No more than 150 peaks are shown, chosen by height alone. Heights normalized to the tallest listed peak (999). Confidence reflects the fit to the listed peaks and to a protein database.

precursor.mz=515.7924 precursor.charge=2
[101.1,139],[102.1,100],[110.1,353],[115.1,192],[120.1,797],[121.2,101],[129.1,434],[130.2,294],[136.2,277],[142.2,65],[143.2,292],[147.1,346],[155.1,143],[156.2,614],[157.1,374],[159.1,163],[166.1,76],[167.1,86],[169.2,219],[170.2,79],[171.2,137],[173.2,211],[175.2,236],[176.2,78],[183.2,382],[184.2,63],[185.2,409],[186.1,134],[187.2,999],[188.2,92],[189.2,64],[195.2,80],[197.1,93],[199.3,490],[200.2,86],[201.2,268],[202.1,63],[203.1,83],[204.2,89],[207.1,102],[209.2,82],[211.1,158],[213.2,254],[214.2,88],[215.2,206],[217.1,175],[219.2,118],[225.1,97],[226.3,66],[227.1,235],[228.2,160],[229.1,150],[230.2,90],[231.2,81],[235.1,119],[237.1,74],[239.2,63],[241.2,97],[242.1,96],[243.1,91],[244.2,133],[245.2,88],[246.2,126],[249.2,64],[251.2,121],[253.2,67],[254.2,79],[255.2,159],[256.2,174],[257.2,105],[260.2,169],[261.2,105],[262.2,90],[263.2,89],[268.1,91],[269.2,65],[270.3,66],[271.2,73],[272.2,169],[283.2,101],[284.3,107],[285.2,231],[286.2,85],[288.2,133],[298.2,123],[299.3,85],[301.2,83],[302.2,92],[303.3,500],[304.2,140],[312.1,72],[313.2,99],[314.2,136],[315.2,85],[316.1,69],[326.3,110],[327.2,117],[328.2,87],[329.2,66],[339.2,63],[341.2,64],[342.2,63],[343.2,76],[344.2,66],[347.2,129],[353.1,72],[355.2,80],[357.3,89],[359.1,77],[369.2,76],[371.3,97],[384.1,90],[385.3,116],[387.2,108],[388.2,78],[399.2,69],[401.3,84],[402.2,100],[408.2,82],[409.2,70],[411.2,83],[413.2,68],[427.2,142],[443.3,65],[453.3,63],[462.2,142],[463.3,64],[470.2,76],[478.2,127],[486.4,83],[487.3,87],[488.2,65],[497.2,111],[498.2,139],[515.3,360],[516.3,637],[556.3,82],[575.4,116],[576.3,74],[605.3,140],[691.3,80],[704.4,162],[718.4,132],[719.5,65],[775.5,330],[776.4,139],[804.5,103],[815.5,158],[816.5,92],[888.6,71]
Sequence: AAIAEIDSLK [good, 90%]
Matched intensity: 13% | Cleavages seen: 8 of 9 | Protein match: Golgin subfamily A member 1 isoform X1 (410659, A0A7M7GUN1) | Protein positions: 214-223 | Organism: Apis mellifera | Order taken from the database: none
What each peak is: 115.1 -> a2 | 129.1 -> y1-H2O | 143.2 -> b2 | 147.1 -> y1 | 256.2 -> b3 | 260.2 -> y2 | 327.2 -> b4 | 347.2 -> y3 | 462.2 -> y4 | 575.4 -> y5 | 704.4 -> y6 | 775.5 -> y7 | 776.4 -> y7 13C | 888.6 -> y8

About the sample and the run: The sample was obtained from Apis mellifera. The study maps the cell surface proteome (surfaceome) of honey bee hemocytes to catalogue proteins that mediate immune cell interactions. Hemocytes were shaved with trypsin to release surface peptides, which were analysed by shotgun proteomics alongside transcriptomics. The sample: material: hemocytes; extract: cell-surface tryptic shaving peptides. Peptides were produced with trypsin as the protease. Acquired on Orbitrap Exploris 240 with HCD. MS2 resolution: low (0.5 m/z tolerance).